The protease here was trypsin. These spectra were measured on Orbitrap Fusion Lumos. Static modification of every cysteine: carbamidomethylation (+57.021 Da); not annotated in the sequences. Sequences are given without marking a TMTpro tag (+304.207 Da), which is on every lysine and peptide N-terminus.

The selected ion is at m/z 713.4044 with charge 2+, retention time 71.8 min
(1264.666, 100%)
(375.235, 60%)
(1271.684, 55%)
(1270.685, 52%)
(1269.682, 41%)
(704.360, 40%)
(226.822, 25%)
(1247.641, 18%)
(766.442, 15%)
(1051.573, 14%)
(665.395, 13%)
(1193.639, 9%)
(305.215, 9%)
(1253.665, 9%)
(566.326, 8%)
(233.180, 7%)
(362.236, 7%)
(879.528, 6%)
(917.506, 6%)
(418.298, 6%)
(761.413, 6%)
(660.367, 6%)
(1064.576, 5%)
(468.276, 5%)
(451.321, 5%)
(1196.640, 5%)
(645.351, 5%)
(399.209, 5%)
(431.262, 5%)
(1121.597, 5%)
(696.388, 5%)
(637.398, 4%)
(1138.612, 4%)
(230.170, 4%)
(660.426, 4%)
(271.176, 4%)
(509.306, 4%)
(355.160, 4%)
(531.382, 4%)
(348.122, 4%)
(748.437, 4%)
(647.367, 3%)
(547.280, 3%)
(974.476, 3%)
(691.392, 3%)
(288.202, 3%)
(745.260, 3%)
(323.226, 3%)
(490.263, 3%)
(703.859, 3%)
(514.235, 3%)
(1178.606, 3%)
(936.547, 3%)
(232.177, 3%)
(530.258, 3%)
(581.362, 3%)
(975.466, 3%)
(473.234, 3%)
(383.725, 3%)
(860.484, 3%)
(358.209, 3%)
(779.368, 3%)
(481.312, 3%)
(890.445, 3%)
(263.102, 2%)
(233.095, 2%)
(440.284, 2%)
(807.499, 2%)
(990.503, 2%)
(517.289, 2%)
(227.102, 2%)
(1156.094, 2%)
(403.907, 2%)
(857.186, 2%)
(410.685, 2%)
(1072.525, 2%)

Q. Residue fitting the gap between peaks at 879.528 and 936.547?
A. A residue mass of 57.021, that of glycine (G), matches the observed gap of 57.019.

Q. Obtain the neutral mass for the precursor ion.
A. Subtract 1.00728 from the m/z and multiply the result by 2: 1424.794 Da.

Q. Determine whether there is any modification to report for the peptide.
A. Yes, list deamidation on N8.

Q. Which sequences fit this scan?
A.
#1 GFGVTLGN(deam)SLR 99%

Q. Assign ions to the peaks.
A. 271.176 -> y2-NH3, 288.202 -> y2, 305.215 -> tag ion, 358.209 -> y3-NH3, 362.236 -> b1, 375.235 -> y3, 473.234 -> y4-NH3, 481.312 -> a2, 490.263 -> y4, 509.306 -> b2, 530.258 -> y5-NH3, 547.280 -> y5, 566.326 -> b3, 637.398 -> a4, 660.367 -> y6, 665.395 -> b4, 748.437 -> b5-H2O, 761.413 -> y7, 766.442 -> b5, 860.484 -> y8, 879.528 -> b6, 917.506 -> y9, 936.547 -> b7, 1051.573 -> b8, 1064.576 -> y10, 1138.612 -> b9

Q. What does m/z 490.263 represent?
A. The ion y4 accounts for m/z 490.263: the last 4 residues (NSLR), charge 1+.

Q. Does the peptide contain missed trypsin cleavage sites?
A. It has none.

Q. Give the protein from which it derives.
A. DNA-directed RNA polymerase subunit alpha (rpoA, Q6MJ36), residues 40 to 50.